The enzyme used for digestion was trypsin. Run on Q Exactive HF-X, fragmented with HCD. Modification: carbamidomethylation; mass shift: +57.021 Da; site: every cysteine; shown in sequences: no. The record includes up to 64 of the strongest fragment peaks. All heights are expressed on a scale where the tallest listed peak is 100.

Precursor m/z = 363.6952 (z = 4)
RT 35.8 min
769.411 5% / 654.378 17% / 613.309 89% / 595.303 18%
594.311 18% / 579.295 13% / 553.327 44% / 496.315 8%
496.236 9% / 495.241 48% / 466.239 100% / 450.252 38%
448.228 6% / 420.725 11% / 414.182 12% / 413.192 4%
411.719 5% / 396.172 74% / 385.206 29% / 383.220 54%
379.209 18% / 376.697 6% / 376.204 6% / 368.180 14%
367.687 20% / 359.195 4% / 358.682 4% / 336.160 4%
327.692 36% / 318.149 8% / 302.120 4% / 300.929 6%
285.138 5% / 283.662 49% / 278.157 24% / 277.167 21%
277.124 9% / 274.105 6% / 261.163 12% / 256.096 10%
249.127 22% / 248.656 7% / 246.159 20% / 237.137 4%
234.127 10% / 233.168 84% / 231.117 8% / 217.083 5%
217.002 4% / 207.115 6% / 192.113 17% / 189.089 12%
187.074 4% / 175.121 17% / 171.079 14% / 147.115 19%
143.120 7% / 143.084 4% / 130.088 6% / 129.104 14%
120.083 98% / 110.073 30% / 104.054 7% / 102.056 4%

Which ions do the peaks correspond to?
175.121 -> y1 | 246.159 -> y2 | 383.220 -> y3 | 192.113 -> y3 2+ | 248.656 -> y4 2+ | 553.327 -> y5 | 277.167 -> y5 2+ | 654.378 -> y6 | 327.692 -> y6 2+ | 769.411 -> y7 | 385.206 -> y7 2+ | 420.725 -> y8 2+ | 277.124 -> b2 | 414.182 -> b3 | 376.204 -> y7-H2O 2+ | 376.697 -> y7-NH3 2+ | 411.719 -> y8-H2O 2+ | 396.172 -> b3-H2O | 495.241 -> b4-H2O | 594.311 -> b5-H2O | 102.056 -> a1 | 249.127 -> a2 | 359.195 -> precursor-H2O 4+ | 187.074 -> int. AD | 189.089 -> int. DT-CO | 217.083 -> int. DT | 237.137 -> int. HV | 256.096 -> int. DTG-H2O | 274.105 -> int. DTG | 285.138 -> int. FH | 110.073 -> Imm-H | 120.083 -> Imm-F

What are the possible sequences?
EFHVVADTGIHAR (99%)

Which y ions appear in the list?
y1, y2, y3, y4, y5, y6, y7 and y8.

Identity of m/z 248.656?
The ion y4 2+ accounts for m/z 248.656: the last 4 residues (IHAR), charge 2+.

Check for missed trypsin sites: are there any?
No site was missed.

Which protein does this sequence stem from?
Phosphocarrier protein HPr (CKN69_08025, A0A2R8A012, Carnobacterium divergens), residues 5 to 17; it is shared, with other genes numbering 1.